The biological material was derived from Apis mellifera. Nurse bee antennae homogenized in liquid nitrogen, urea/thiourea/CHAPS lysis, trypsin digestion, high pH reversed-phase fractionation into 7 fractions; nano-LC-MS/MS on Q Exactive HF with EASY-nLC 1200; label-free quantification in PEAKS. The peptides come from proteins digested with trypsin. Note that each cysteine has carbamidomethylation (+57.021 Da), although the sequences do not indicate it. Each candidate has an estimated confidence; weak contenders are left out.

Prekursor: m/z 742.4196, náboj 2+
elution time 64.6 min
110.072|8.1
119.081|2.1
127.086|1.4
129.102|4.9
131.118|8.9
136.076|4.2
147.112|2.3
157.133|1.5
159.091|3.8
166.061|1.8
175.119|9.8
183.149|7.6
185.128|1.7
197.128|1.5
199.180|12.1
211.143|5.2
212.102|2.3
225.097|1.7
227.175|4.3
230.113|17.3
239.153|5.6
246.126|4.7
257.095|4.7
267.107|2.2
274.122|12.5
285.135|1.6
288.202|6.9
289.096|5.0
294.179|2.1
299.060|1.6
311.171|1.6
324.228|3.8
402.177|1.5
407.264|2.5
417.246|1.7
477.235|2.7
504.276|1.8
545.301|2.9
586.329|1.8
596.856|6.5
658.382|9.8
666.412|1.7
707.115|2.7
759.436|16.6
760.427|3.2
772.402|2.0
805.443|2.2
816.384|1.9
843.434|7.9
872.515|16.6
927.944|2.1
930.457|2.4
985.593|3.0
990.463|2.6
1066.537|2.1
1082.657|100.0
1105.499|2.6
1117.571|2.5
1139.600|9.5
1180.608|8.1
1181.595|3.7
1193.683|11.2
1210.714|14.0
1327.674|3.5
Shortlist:
1. LCQPLLTLQEIR (99%)
Modifications: only the fixed ones; Chemical formula: C65H114N18O19S; Backbone bonds with an ion: 10 of 11; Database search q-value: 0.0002
Assignments:
m/z 175.119: y(1)
m/z 183.149: int PL-28
m/z 199.180: int LL-28
m/z 211.143: int PL
m/z 227.175: int LL
m/z 246.126: a(2)
m/z 274.122: b(2)
m/z 288.202: y(2)
m/z 289.096: int CQ
m/z 324.228: int PLL
m/z 402.177: b(3)
m/z 417.246: y(3)
m/z 545.301: y(4)
m/z 596.856: y(10)-18^2
m/z 658.382: y(5)
m/z 666.412: int PLLTLQ
m/z 759.436: y(6)
m/z 872.515: y(7)
m/z 985.593: y(8)
m/z 1082.657: y(9)
m/z 1193.683: y(10)-17
m/z 1210.714: y(10)